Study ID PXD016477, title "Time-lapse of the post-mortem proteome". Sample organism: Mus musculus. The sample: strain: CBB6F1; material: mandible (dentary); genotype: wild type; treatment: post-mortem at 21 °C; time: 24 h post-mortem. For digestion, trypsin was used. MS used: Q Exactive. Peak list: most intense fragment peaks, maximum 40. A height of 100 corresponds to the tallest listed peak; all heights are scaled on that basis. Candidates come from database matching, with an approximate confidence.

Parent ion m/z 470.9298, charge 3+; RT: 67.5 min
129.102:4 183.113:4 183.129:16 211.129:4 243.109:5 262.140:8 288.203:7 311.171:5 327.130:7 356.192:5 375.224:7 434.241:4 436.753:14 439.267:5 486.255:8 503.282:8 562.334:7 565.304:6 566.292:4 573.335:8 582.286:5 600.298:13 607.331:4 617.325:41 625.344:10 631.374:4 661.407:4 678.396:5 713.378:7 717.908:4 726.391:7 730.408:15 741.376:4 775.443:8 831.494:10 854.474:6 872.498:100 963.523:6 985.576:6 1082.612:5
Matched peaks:
434.241,y3
562.334,y4
661.407,y5
775.443,y6
872.498,y7
436.753,y7²⁺
985.576,y8
854.474,y7-H2O
129.102,a2
311.171,int(PNV)
327.130,int(GGDP)
439.267,int(PNVK)
625.344,int(PNVKW)
726.391,int(PNVKWT)
Match: VGGDPIPNVKWTK
How sure: very high
Mods: none | Calculated monoisotopic mass: 1409.7667 Da | Precursor mass error: +0.6 ppm | Intensity explained: 47% | Bonds covered: 6 of 12 | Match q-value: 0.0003 | Protein match: Titin (Ttn, A2ASS6) | Protein's organism: Mus musculus | Order not fixed by the main ion series: V1-P5, W11-K13